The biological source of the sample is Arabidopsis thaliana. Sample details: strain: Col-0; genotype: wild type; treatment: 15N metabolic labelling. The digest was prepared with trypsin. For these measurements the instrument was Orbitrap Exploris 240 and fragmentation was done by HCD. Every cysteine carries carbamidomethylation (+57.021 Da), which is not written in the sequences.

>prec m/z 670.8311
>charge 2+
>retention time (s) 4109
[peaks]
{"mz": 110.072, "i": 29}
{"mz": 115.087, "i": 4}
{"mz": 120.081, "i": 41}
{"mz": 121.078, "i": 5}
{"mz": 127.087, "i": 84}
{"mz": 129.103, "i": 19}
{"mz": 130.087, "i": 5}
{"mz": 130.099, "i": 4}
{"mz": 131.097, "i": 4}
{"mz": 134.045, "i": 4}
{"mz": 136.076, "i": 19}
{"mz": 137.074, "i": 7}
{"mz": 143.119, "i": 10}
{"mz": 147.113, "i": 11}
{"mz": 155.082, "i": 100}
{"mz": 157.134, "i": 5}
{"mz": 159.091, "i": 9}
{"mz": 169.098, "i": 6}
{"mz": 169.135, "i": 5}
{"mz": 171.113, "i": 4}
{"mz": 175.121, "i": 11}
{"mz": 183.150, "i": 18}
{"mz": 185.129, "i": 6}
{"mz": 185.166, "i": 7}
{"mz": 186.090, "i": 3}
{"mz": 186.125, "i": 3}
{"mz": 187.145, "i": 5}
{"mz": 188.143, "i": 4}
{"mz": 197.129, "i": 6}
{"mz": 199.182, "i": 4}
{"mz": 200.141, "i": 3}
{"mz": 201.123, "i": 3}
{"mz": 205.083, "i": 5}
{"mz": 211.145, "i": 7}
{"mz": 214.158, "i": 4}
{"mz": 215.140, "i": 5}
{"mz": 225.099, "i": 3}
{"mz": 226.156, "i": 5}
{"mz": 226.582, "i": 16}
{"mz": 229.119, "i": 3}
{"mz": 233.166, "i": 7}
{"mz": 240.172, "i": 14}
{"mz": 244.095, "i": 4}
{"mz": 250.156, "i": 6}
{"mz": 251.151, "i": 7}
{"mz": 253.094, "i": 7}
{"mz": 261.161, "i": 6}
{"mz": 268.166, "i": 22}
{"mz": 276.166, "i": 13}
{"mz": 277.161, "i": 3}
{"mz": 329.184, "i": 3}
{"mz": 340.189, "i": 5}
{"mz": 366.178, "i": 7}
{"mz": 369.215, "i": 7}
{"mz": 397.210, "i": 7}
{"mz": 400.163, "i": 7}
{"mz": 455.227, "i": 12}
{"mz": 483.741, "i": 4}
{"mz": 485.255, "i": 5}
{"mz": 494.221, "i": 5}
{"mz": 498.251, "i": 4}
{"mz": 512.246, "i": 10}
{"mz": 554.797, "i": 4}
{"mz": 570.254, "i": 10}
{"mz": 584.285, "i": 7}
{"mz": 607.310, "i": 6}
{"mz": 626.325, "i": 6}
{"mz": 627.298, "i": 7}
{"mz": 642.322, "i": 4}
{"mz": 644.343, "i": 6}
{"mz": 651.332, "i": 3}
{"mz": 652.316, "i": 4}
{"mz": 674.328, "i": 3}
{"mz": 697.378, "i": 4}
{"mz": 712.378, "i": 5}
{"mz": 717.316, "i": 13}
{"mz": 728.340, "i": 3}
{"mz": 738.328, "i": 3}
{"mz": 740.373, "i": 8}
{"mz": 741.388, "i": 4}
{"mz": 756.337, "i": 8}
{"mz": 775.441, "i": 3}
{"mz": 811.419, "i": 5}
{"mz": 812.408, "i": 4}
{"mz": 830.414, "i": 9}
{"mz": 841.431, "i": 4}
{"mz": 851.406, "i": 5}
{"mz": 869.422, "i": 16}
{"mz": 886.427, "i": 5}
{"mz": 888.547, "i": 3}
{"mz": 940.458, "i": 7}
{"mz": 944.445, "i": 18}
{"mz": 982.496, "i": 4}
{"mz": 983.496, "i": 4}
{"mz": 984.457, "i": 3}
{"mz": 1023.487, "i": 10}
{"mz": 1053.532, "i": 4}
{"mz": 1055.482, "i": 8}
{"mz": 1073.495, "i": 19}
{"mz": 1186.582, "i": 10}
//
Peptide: GPIENLFDHIAD (0.50); else GPIENLFDHLAD (0.50)
Precursor neutral mass: 1339.648 Da
Labelled peaks (top candidate): 134.045 = y1, 205.083 = y2, 455.227 = y4, 570.254 = y5, 717.316 = y6, 830.414 = y7, 944.445 = y8, 1073.495 = y9, 1186.582 = y10, 642.322 = y11++, 155.082 = b2, 268.166 = b3, 397.210 = b4, 886.427 = b8, 1023.487 = b9, 512.246 = b9++, 812.408 = y7-H2O, 1055.482 = y9-H2O, 137.074 = b2-H2O, 250.156 = b3-H2O, 494.221 = b5-NH3, 607.310 = b6-NH3, 127.087 = a2, 240.172 = a3, 369.215 = a4, 157.134 = internal-IA-CO, 183.150 = internal-PI-CO, 185.129 = internal-IA, 211.145 = internal-PI, 225.099 = internal-DH-CO, 233.166 = internal-LF-CO, 244.095 = internal-EN, 251.151 = internal-HI, 253.094 = internal-DH, 261.161 = internal-LF, 340.189 = internal-PIE, 366.178 = internal-DHI, 400.163 = internal-FDH, 110.072 = immonium H, 120.081 = immonium F